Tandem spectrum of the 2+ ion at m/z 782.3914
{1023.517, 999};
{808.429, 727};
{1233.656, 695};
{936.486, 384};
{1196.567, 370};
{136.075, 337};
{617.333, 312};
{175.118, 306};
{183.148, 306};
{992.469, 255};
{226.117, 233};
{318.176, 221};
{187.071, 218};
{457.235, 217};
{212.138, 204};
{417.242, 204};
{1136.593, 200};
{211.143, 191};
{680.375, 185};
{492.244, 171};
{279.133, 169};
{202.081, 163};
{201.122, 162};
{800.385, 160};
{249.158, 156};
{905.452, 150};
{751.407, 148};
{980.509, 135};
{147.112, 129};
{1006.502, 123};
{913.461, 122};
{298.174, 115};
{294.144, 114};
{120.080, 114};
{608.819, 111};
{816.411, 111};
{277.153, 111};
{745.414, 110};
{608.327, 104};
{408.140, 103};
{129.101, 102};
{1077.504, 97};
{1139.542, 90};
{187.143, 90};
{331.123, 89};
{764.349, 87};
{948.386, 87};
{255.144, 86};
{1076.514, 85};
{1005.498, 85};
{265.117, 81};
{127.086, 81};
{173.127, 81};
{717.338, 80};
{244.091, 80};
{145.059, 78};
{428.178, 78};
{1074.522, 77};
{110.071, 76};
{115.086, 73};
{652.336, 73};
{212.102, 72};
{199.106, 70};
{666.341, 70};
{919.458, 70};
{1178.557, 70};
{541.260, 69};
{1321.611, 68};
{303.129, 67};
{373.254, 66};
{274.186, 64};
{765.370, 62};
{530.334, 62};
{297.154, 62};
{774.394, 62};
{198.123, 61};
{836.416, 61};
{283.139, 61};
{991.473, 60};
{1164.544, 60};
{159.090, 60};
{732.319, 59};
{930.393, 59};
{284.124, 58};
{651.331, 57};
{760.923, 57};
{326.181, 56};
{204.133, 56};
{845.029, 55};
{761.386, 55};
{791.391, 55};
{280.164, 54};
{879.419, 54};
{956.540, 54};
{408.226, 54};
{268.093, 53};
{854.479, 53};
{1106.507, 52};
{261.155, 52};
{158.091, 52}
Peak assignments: 120.08 [immonium F], 129.10 [y1-18], 147.11 [y1], 204.13 [y2], 212.10 [b3], 261.16 [y3], 318.18 [y4], 417.24 [y5], 745.41 [y9], 905.45 [y10], 992.47 [y11], 1139.54 [y12], 1178.56 [y13-18], 1196.57 [y13]
Possible peptides: {"GGPRGFSC[+57.0215]GSAIVGGGK": "90%"}
Theoretical neutral mass: 1562.7624 Da
Mass error: +3.8 ppm
Intensity explained: 15%
Source protein: Keratin, type II cytoskeletal 4 (KRT4, P19013)
Species: Homo sapiens
Neutral mass: 1562.768 Da

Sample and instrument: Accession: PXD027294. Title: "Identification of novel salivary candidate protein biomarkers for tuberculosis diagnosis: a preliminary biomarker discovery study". Organism(s): Homo sapiens. Recorded for this sample: material: saliva. The proteins had been digested by trypsin. How were the spectra acquired? On Q Exactive, using HCD.